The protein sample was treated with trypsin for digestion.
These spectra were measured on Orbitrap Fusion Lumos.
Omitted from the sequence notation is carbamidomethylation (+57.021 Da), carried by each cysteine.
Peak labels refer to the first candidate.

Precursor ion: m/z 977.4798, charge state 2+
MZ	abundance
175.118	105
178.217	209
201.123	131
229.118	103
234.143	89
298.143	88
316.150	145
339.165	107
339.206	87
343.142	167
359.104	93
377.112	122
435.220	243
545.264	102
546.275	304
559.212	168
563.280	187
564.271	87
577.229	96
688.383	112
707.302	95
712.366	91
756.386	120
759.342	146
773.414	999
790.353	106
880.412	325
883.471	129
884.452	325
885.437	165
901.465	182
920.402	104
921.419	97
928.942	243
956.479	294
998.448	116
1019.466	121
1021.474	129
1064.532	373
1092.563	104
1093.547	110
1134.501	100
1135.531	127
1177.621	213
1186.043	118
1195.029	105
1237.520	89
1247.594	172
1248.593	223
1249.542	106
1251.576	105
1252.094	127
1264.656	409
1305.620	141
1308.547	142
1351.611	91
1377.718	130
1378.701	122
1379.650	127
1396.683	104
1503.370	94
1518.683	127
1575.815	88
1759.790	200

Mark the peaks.
234.143 y2 +SK; 435.220 y4 +NS; 563.280 y5 +Q; 773.414 y7 +PL; 901.465 y8 +Q; 1064.532 y9 +Y; 1177.621 y10 +L; 1264.656 y11 +S; 1377.718 y12 +L; 201.123 b2 +LS; 577.229 b5 +CSE; 545.264 y5-H2O; 756.386 y7-NH3; 883.471 y8-H2O; 884.452 y8-NH3; 1575.815 y14-H2O; 343.142 b3-H2O; 559.212 b5-H2O; 759.342 b7-H2O; 359.104 CSE-H2O internal; 377.112 CSE internal

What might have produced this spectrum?
LSCSELSLYQPLQNSSK - secure, 99%

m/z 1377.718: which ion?
m/z 1377.718, ion y12, the last 12 residues (LSLYQPLQNSSK), charge 1+.

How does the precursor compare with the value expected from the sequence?
Referenced to the computed m/z of 977.4829, the error is -3.2 ppm.